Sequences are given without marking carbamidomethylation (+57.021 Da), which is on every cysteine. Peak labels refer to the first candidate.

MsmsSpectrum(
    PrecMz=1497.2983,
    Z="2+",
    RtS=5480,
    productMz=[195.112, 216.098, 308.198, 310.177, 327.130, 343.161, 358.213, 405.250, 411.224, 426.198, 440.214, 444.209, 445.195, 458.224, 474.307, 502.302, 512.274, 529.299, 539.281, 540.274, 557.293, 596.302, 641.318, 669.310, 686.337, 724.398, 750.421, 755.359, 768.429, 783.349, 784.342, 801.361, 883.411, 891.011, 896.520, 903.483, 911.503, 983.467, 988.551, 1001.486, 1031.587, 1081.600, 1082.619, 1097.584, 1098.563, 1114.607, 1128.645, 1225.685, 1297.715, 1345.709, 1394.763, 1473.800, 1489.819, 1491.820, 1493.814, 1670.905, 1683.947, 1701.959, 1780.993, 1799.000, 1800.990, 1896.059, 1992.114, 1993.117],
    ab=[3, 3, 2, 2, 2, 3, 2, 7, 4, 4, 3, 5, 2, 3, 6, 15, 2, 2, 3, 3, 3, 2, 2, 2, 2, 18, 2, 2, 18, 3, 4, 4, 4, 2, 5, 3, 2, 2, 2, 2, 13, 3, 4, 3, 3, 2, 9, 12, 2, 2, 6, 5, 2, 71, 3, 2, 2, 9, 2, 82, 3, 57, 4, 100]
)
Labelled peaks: 310.18 y2, 411.22 y3, 768.43 y6, 896.52 y7, 1082.62 y9, 1297.72 y11, 1394.76 y12, 1491.82 y13, 1701.96 y15, 1799.00 y16, 1896.06 y17, 1993.12 y18, 343.16 b3, 444.21 b4, 557.29 b5, 686.34 b6, 801.36 b7, 1001.49 b9, 750.42 y6-H2O, 1473.80 y13-H2O, 1683.95 y15-H2O, 1780.99 y16-H2O, 891.01 y16-H2O++, 988.55 y18-NH3++, 426.20 b4-H2O, 539.28 b5-H2O, 669.31 b6-NH3, 783.35 b7-H2O, 784.34 b7-NH3, 883.41 b8-NH3, 983.47 b9-H2O, 529.30 a5, 195.11 int(PP), 216.10 int(NT), 308.20 int(PPL), 358.21 int(PFL), 405.25 int(PPPL), 445.20 int(EDVT), 458.22 int(ENTL), 502.30 int(PPPPL), 596.30 int(PPSQSV)
Call: VENTLEDVTPPPPLPPSQSVKPFLTYK
P(correct): 0.99
PTMs: none; Theoretical neutral mass: 2992.5797 Da; Mass error: +0.8 ppm; Explained intensity: 81%; Bond coverage: 17 of 26; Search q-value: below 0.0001; Source protein: DUF4795 domain-containing protein (g.27943, A0A1B6ENX7); Residues: 99-125; Neutral mass: 2992.582 Da

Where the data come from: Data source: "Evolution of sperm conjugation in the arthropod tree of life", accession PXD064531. Conditions of this sample: organism: Cuerna striata; material: spermatostyles (pooled from several males); extract: SDS-PAGE gel slice, in-gel tryptic digest; fraction: gel slice 3. The digesting enzyme was trypsin. Note that the instrument was Orbitrap Fusion Lumos.